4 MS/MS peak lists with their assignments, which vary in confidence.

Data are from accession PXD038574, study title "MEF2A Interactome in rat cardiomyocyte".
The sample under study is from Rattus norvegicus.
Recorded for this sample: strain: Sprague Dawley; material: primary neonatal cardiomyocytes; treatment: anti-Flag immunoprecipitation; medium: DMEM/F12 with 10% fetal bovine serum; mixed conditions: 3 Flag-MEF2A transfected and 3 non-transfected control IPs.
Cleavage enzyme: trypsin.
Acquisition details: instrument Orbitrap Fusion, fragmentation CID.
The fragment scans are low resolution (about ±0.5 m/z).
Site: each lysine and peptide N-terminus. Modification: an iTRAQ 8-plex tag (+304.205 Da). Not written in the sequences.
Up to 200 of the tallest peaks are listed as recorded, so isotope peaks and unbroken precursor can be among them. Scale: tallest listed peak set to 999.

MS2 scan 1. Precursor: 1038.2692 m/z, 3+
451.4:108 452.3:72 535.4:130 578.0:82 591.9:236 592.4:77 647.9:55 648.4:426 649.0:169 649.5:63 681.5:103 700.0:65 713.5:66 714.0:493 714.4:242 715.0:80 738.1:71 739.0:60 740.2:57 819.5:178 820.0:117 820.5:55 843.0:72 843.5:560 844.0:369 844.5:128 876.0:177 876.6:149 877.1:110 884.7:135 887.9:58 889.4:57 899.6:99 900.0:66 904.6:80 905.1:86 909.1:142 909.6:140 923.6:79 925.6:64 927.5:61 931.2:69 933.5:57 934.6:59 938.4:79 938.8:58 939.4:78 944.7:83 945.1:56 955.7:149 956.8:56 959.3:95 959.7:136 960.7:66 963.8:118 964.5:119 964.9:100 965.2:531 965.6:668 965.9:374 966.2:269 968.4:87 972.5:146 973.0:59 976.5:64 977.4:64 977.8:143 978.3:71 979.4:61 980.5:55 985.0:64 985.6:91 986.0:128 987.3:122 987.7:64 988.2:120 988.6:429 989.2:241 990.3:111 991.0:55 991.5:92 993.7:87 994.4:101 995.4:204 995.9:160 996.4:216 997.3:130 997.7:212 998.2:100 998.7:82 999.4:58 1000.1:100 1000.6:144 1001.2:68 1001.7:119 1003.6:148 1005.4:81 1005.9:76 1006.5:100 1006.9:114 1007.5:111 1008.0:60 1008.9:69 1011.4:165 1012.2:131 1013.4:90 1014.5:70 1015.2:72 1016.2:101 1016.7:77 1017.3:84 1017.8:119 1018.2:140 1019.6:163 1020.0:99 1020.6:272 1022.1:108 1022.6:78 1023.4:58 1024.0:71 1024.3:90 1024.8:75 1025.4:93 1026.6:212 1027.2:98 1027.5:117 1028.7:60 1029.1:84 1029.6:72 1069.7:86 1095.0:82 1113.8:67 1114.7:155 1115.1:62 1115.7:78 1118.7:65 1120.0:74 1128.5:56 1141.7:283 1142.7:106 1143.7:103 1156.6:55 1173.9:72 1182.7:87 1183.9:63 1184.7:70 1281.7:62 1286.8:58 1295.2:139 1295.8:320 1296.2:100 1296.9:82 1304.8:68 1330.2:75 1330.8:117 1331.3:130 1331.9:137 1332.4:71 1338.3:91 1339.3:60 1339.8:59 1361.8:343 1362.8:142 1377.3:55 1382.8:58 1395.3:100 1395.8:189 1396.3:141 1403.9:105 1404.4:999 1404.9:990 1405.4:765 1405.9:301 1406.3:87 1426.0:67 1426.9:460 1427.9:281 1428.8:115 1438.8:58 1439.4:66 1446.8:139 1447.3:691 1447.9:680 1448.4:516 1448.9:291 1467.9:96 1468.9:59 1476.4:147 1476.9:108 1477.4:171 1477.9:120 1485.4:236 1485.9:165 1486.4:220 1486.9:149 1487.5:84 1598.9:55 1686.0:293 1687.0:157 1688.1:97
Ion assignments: 451.4 (y1 +K), 997.7 (y3 +NK), 1141.7 (y5 +GS), 1304.8 (y6 +Y), 1361.8 (y7 +G), 1686.0 (y10 +PNI), 843.5 (y10++), 909.1 (y11++ +M), 965.6 (y12++ +L), 1022.1 (y13++ +I), 1114.7 (y15++ +GQ), 1330.8 (y16++ +K), 884.7 (b2 +FK), 1069.7 (b4 +GQ), 535.4 (b4++), 1182.7 (b5 +I), 591.9 (b5++), 1295.8 (b6 +L), 648.4 (b6++), 1426.9 (b7 +M), 714.0 (b7++), 819.5 (b9++ +PN), 876.0 (b10++ +I), 904.6 (b11++ +G), 986.0 (b12++ +Y), 1286.8 (y6-H2O), 1142.7 (y5 isotope), 1183.9 (b5 isotope), 1362.8 (y7 isotope), 1427.9 (b7 isotope), 1687.0 (y10 isotope)
Ranking:
1. FKGQILMPNIGYGSNKK selected as M+1, probability 0.90
Modifications: only the fixed ones
Calculated mass: 3110.8349 Da
Share of listed intensity explained: 23%

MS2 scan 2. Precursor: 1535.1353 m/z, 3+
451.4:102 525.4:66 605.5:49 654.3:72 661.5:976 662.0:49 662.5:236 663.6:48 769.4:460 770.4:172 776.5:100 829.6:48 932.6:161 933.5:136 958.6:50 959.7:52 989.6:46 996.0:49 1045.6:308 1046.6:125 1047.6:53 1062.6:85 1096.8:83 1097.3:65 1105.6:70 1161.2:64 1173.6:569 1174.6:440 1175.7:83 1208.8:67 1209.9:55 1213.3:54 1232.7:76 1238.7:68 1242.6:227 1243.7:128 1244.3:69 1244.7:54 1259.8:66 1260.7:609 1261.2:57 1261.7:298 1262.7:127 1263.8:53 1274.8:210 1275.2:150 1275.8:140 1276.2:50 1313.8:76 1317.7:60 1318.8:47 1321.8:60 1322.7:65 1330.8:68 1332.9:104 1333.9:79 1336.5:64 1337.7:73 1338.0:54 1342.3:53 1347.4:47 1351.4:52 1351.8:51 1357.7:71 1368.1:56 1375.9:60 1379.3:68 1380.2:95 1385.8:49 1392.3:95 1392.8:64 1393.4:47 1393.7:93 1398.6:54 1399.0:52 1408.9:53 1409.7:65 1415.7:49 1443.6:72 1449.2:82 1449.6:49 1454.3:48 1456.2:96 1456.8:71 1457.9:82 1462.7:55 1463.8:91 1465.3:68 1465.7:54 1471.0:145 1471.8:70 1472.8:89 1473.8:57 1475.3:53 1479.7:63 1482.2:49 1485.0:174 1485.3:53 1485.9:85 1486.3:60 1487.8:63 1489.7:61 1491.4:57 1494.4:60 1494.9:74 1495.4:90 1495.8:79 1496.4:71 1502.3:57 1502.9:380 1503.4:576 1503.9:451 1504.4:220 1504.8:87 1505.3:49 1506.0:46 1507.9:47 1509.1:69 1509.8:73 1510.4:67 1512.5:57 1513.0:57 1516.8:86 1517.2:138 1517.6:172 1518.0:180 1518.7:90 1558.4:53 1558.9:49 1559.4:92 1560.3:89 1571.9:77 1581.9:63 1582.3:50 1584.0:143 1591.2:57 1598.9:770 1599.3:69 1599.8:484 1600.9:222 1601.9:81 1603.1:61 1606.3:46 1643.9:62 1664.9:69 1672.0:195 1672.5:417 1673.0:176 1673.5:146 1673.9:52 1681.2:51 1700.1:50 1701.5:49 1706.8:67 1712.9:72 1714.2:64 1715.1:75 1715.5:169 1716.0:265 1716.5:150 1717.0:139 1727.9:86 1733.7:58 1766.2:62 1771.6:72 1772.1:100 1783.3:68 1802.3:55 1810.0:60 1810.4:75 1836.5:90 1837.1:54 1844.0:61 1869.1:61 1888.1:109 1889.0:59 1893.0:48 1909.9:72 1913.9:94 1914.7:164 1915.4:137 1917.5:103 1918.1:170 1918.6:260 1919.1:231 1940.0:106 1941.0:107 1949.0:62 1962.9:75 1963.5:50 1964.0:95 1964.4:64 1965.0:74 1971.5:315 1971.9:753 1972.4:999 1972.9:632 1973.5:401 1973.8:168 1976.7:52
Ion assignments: 451.4 (y1 +K), 661.5 (y3 +PI), 776.5 (y4 +D), 1208.8 (y5 +K), 1485.0 (y7 +FE), 1584.0 (y8 +V), 1096.8 (y13++), 1275.2 (y16++ +N[+0.9840]LE), 1332.9 (y17++ +D), 1503.4 (y20++ +PLM), 1672.5 (y23++ +PLQ), 1716.0 (y24++ +S), 1836.5 (y26++ +LQ), 1918.1 (y27++ +Y), 525.4 (b2 +GY), 654.3 (b3 +E), 769.4 (b4 +D), 1045.6 (b6 +YL), 1173.6 (b7 +Q), 1260.7 (b8 +S), 1357.7 (b9 +P), 1598.9 (b11 +LQ), 1940.0 (b14 +PLM), 1914.7 (b27++), 1972.4 (b28++ +D), 1242.6 (b8-H2O), 1581.9 (b11-NH3), 932.6 (b5 or y18+++), 770.4 (b4 isotope), 1046.6 (b6 isotope), 1174.6 (b7 isotope), 1209.9 (y5 isotope), 1941.0 (b14 isotope)
Ranking:
1. GYEDYLQSPLQPLMDN[+0.9840]LESQTYEVFEKDPIK, probability 0.50
2. GYEDYLQSPLQPLMDNLESQTYEVFEKDPIK selected as M+1, probability 0.20
3. GYEDYLQSPLQPLMDNLESQ[+0.9840]TYEVFEKDPIK, probability 0.10
4. GYEDYLQSPLQ[+0.9840]PLMDNLESQTYEVFEKDPIK, probability 0.05
The extra dalton could be deamidation or an isotope peak.

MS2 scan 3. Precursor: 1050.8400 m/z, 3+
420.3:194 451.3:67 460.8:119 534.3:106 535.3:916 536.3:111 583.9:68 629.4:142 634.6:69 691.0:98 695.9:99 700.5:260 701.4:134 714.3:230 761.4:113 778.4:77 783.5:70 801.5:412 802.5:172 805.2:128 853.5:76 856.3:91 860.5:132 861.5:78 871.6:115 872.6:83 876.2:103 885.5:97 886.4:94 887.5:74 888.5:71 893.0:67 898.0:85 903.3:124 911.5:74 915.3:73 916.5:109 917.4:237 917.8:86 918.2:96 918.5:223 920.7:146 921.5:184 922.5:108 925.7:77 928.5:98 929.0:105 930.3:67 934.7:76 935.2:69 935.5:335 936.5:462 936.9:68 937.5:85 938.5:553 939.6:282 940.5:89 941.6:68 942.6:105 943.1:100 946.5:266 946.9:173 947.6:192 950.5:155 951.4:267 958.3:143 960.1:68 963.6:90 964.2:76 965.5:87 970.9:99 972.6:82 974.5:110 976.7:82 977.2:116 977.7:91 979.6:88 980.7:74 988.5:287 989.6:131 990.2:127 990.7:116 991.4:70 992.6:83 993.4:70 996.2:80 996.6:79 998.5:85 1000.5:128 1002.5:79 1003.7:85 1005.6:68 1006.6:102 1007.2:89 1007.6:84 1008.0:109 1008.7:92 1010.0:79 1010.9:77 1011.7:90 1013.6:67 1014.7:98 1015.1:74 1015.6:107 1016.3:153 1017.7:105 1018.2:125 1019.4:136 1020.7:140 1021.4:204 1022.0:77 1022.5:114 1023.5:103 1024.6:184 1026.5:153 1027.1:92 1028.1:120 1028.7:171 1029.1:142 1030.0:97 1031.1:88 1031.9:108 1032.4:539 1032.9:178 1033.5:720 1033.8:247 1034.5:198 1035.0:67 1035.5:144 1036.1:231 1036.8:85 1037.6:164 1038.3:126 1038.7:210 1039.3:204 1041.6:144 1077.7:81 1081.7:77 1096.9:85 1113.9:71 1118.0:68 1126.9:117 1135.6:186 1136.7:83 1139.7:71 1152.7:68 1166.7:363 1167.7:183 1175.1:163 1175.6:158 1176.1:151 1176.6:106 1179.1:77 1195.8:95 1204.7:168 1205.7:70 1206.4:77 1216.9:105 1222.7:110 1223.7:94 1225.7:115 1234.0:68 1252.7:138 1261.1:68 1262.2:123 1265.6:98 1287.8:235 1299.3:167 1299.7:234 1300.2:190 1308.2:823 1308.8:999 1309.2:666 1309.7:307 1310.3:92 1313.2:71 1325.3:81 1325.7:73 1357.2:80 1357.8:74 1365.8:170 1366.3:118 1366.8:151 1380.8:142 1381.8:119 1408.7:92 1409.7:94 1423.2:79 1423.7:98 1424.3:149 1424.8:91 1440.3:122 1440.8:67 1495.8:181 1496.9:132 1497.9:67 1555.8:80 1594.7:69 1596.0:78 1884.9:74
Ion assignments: 629.4 (y5), 700.5 (y6 +A), 801.5 (y7 +T), 938.5 (y8 +H), 1037.6 (y9 +V), 1166.7 (y10 +E), 583.9 (y10++), 1265.6 (y11 +V), 1380.8 (y12 +D), 691.0 (y12++), 1495.8 (y13 +D), 1594.7 (y14 +V), 871.6 (y15++ +F), 1008.0 (y17++ +SW), 1081.7 (y18++ +F), 1308.2 (y22++), 1365.8 (y23++ +D), 420.3 (b1 +D), 535.3 (b2 +D), 761.4 (b4 +PE), 860.5 (b5 +V), 988.5 (b6 +Q), 1135.6 (b7 +F), 1222.7 (b8 +S), 1408.7 (b9 +W), 1555.8 (b10 +F), 885.5 (b12++ +VD), 1884.9 (b13 +D), 943.1 (b13++), 992.6 (b14++ +V), 1175.1 (b17++ +EVH), 1225.7 (b18++ +T), 1261.1 (b19++ +A), 1325.3 (b20++ +Q), 783.5 (y7-H2O), 921.5 (y8-NH3), 1204.7 (b8-H2O), 536.3 (b2 isotope), 701.4 (y6 isotope), 802.5 (y7 isotope), 861.5 (b5 isotope), 922.5 (y8-NH3 isotope), 939.6 (y8 isotope), 989.6 (b6 isotope), 1136.7 (b7 isotope), 1167.7 (y10 isotope), 1223.7 (b8 isotope), 1381.8 (y12 isotope), 1409.7 (b9 isotope), 1496.9 (y13 isotope)
Ranking:
1. DDPEVQFSWFVDDVEVHTAQTQPR selected as M+1, probability 0.90
Modifications: only the fixed ones
Calculated mass: 3148.5045 Da
Share of listed intensity explained: 31%

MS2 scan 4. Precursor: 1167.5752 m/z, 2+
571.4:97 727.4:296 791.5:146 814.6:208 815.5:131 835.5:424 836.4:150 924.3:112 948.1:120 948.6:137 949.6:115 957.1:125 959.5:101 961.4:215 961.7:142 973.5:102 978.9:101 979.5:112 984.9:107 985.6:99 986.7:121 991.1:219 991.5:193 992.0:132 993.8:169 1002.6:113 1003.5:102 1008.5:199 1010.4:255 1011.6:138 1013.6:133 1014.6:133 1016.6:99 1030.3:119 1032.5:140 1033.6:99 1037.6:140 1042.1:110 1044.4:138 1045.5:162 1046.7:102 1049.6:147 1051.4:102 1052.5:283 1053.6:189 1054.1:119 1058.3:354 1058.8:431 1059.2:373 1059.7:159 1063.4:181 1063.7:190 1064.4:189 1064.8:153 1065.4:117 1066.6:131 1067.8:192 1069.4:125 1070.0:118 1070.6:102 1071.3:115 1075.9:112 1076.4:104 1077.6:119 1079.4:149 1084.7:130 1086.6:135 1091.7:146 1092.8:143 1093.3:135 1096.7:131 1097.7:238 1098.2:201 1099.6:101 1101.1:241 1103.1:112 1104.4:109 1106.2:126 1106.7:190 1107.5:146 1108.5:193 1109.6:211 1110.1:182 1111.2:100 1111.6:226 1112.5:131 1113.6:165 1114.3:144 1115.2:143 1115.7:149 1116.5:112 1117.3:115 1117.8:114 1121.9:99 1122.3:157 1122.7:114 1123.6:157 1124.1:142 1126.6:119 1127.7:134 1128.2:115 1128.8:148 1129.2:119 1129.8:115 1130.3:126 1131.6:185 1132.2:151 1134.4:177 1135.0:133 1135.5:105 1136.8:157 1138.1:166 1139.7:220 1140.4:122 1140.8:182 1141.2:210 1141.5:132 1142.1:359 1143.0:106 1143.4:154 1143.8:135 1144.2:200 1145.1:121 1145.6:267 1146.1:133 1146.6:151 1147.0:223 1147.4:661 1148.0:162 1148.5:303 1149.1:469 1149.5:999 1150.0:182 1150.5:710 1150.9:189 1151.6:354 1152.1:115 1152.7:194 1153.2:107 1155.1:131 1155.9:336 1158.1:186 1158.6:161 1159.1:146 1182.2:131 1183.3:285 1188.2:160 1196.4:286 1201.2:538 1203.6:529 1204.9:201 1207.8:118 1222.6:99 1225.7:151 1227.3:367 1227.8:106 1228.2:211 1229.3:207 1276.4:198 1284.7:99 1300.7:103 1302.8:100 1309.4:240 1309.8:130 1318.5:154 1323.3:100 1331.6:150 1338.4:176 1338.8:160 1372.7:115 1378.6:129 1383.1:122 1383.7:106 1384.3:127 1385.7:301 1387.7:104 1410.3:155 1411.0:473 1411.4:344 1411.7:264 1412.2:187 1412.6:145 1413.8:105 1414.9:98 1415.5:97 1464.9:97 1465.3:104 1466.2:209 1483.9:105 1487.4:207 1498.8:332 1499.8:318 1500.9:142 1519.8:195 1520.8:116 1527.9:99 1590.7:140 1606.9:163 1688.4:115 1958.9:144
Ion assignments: 727.4 (y6), 814.6 (y7 +S), 961.4 (y8 +F), 1108.5 (y9 +F), 1222.6 (y10 +N), 1385.7 (y11 +Y), 1498.8 (y12 +I), 835.5 (b5), 948.6 (b6 +I), 1111.6 (b7 +Y), 1225.7 (b8 +N), 1372.7 (b9 +F), 1519.8 (b10 +F), 1606.9 (b11 +S), 1158.1 (parent-H2O++), 815.5 (y7 isotope), 836.4 (b5 isotope), 1112.5 (b7 isotope), 1499.8 (y12 isotope), 1520.8 (b10 isotope)
Ranking:
1. ATENDIYNFFSPLNPMR selected as M+1, probability 0.55